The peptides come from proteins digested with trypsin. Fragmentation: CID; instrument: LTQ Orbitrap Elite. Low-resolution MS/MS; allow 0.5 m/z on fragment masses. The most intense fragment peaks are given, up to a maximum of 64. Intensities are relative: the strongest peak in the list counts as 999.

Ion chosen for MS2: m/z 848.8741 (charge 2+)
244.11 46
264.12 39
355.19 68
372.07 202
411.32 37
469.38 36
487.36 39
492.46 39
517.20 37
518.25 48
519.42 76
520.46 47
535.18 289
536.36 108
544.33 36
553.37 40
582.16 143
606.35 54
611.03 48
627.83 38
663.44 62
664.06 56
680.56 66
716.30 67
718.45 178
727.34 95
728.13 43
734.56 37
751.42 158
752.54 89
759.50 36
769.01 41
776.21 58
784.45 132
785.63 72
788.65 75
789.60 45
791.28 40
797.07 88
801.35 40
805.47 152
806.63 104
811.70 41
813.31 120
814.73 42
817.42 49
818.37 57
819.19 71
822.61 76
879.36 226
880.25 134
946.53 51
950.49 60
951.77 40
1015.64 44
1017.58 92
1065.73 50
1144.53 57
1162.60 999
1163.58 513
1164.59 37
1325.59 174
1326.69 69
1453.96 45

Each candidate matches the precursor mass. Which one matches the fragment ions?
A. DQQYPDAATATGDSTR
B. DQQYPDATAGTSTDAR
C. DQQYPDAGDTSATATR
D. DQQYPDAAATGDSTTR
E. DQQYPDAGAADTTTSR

Choose E, DQQYPDAGAADTTTSR.

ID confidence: 0.99
Fragment assignments: b3-17 = 355.19, b3 = 372.07, b4-18 = 517.20, b4-17 = 518.25, b4 = 535.18, b4 iso1 = 536.36, y12(2+) = 582.16, y14-18(2+) = 718.45, y14(2+) = 727.34, y7 = 751.42, y7 iso1 = 752.54, b7-17 = 801.35, y8-17 = 805.47, b7 = 818.37, y8 = 822.61, y9 = 879.36, y9 iso1 = 880.25, b9 = 946.53, y10 = 950.49, b10 = 1017.58, y12-18 = 1144.53, y12 = 1162.60, y12 iso1 = 1163.58, y13 = 1325.59, y13 iso1 = 1326.69